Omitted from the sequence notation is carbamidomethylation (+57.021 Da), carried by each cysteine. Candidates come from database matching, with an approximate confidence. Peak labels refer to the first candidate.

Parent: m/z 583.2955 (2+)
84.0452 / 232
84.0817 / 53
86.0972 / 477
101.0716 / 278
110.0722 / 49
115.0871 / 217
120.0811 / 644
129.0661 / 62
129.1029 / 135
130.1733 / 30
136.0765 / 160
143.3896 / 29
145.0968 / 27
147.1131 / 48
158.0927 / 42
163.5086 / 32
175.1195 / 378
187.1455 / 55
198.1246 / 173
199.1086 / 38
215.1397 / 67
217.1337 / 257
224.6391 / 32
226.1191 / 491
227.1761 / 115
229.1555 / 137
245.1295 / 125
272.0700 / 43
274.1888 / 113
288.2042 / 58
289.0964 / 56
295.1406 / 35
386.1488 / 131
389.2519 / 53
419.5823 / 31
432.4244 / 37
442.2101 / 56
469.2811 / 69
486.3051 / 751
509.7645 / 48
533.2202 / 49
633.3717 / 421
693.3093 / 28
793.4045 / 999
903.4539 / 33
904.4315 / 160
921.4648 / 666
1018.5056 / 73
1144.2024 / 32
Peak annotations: {"84.0452": "imm Q-NH3", "86.0972": "imm L/I", "101.0716": "imm Q", "120.0811": "imm F", "158.0927": "y1-NH3", "175.1195": "y1", "187.1455": "TI-CO internal", "198.1246": "PQ-CO internal", "199.1086": "PT internal", "215.1397": "TI internal", "217.1337": "a2", "226.1191": "PQ internal", "245.1295": "b2", "288.2042": "y2", "289.0964": "QC internal", "386.1488": "PQC internal", "389.2519": "y3", "469.2811": "y4-NH3", "486.3051": "y4", "509.7645": "y8++", "533.2202": "b4", "633.3717": "y5", "793.4045": "y6", "903.4539": "y7-H2O", "904.4315": "y7-NH3", "921.4648": "y7"}
Suggested sequence: FPQCFPTIR (almost certain, 99%)
Modifications: only the fixed ones
Calculated monoisotopic mass: 1164.5750 Da
Error: +1.2 ppm
Bonds covered: 8 of 8
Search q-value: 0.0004
Source protein: Translation machinery-associated protein 20 (SMACR_03761, A0A8S8ZH57)
Precursor neutral mass: 1164.576 Da

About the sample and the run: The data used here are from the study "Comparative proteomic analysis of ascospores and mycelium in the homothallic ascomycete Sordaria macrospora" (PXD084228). Source organism: Sordaria macrospora. Mycelium (liquid SWG, 4 days) or ascospores (solid SWG, 9-12 days) ground in liquid nitrogen, lysed; 12% SDS-PAGE lanes cut into 6 slices, in-gel digestion, C18 STAGE tips; nanoLC C18 on Q Exactive HF, data-dependent top-10 HCD. The protease used was trypsin. Acquisition: HCD on Q Exactive HF.